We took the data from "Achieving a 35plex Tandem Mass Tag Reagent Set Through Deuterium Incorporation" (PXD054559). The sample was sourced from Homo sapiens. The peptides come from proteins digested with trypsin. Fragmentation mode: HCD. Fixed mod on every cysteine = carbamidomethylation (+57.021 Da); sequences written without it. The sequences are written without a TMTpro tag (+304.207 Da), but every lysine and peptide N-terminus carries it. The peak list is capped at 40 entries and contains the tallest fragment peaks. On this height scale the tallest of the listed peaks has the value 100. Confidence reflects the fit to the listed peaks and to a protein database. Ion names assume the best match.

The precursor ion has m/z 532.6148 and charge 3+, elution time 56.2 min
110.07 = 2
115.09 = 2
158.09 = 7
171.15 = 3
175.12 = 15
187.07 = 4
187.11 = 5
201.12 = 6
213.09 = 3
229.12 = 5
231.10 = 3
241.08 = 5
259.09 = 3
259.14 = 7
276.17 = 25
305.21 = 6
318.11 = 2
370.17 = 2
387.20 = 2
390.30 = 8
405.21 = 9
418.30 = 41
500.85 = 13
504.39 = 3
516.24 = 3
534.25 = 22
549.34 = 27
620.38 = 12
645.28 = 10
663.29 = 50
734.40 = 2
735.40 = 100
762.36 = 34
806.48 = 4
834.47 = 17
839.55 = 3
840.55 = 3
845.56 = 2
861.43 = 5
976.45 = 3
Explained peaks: y1-NH3 at 158.09, y1 at 175.12, int AD at 187.07, int VE-CO at 201.12, int ET-H2O at 213.09, int VE at 229.12, int ET at 231.10, int EE-H2O at 241.08, int EE at 259.09, y2-NH3 at 259.14, y2 at 276.17, tag ion at 305.21, int MAD at 318.11, y3-H2O at 387.20, a1 at 390.30, y3 at 405.21, b1 at 418.30, y4-H2O at 516.24, y4 at 534.25, b2 at 549.34, b3 at 620.38, y5-H2O at 645.28, y5 at 663.29, b4 at 735.40, y6 at 762.36, a5 at 806.48, b5 at 834.47, y7 at 861.43, y8 at 976.45
Proposed sequence: LMADVVEEETR - 99%
Molecular formula: C61[13C]7H115N15[15N]2O24S
Theoretical neutral mass: 1594.8197 Da
Backbone bonds with an ion: 10 of 10
Protein match: mRNA-decapping enzyme 1A (DCP1A, Q9NPI6)
Precursor neutral mass: 1594.823 Da